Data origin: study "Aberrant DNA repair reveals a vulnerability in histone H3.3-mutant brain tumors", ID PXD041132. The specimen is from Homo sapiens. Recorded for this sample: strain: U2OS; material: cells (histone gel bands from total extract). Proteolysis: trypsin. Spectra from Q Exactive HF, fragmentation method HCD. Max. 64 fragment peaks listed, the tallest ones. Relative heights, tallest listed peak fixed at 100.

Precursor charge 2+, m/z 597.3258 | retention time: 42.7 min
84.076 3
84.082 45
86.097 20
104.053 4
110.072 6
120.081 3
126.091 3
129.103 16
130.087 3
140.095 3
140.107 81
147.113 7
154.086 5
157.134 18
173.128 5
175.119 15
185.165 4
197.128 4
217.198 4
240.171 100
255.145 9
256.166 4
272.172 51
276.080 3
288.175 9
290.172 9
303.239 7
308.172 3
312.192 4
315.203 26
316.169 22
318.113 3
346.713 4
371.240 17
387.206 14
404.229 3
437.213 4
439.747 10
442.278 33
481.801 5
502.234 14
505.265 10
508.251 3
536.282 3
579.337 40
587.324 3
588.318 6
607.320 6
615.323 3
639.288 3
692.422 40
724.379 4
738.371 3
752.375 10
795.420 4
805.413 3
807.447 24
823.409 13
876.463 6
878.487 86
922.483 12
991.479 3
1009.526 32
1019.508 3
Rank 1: K[Propionyl]MADLHAVPR
Confidence: 0.90
Calculated monoisotopic mass: 1192.6387 Da | Cleavages seen: 9 of 9 | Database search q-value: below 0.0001 | Protein's organism: Homo sapiens | Observed mass: 1192.637 Da | Residues the ladder does not order: none
Assignments: {"175.12": "y1", "272.17": "y2", "371.24": "y3", "442.28": "y4", "579.34": "y5", "290.17": "y5 2+", "692.42": "y6", "346.71": "y6 2+", "807.45": "y7", "404.23": "y7 2+", "878.49": "y8", "439.75": "y8 2+", "1009.53": "y9", "505.27": "y9 2+", "316.17": "b2", "387.21": "b3", "502.23": "b4", "615.32": "b5", "752.38": "b6", "823.41": "b7", "922.48": "b8", "255.15": "y2-NH3", "157.13": "a1", "288.18": "a2", "587.32": "a5", "724.38": "a6", "795.42": "a7", "588.32": "precursor-H2O 2+", "197.13": "VP internal", "308.17": "HAV internal", "318.11": "MAD internal", "437.21": "ADLH internal", "86.10": "imm L/I", "104.05": "imm M", "110.07": "imm H"}